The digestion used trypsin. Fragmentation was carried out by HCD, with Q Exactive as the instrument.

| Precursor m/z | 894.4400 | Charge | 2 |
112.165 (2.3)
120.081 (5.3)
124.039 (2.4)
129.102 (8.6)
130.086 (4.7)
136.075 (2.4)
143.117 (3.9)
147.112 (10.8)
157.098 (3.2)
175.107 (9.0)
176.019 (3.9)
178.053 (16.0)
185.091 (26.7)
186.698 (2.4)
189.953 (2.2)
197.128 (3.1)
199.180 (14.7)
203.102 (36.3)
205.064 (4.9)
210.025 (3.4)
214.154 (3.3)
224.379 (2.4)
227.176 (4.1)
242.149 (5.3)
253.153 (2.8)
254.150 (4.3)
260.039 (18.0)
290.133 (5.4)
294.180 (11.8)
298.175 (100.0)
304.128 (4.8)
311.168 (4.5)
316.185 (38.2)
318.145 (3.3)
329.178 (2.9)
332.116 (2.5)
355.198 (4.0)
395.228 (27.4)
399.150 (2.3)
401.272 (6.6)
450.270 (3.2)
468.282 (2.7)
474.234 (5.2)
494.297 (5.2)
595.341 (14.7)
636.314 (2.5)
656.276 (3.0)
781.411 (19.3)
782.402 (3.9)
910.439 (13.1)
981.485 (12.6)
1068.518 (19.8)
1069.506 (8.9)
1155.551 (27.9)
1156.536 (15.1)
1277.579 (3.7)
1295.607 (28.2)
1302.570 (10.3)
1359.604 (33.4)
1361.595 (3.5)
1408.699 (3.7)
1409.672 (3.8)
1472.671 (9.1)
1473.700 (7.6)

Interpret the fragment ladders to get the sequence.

Precursor neutral mass is 1786.865 Da (m/z 894.4400, charge state 2+).

Take water plus a proton (19.018) as the start and read the y series from the C-terminus:
y1 147.112: +128.094 = K
y2 294.180: +147.068 = F
y3 395.228: +101.048 = T
y4 494.297: +99.069 = V
y5 595.341: +101.044 = T
y? 781.411: +186.070 = a gap (could be W, or A + D, or E + G, in either order)
y? 910.439: +129.028 = E
y? 981.485: +71.046 = A
y? 1068.518: +87.033 = S
y? 1155.551: +87.033 = S
y? 1302.570: +147.019 = M(+15.99)
y? 1359.604: +57.034 = G
y? 1472.671: +113.067 = L/I
What is left from the last y ion to MH+: 315.20 = a stretch that the mass alone does not identify

b series | from N-terminus | start H+ (1.007):
b2 203.102: +202.095 = a gap (could be A + M, or T + T, in either order)
b3 316.185: +113.083 = L/I

Putting the steps together: <gap 202.095>LLGM(ox)SSAE<gap 186.070>TVTFK. This is not a full sequence. L is written for L/I.

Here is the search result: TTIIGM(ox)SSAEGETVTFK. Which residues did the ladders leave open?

202.095 Da is TT, whose residues add up to 202.095.
186.070 Da is GE, whose residues add up to 186.064.
Peptide mass: 1786.866 Da (calculated).

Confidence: almost certain
Peak assignments:
mz,ion
298.175,b3-H2O
316.185,b3
203.102,b2
1359.604,y13
1295.607,y13-CH4SO
1155.551,y11
395.228,y3
185.091,b2-H2O
1068.518,y10
781.411,y7
595.341,y5
199.180,int. II-CO
910.439,y8
981.485,y9
294.180,y2
147.112,y1
1302.570,y12
1472.671,y14
175.107,a2
129.102,y1-H2O
120.081,Imm-F
494.297,y4
205.064,int. GM(ox)
130.086,y1-NH3
227.176,int. II
1408.699,y14-CH4SO
318.145,int. IGM(ox)
468.282,b5-H2O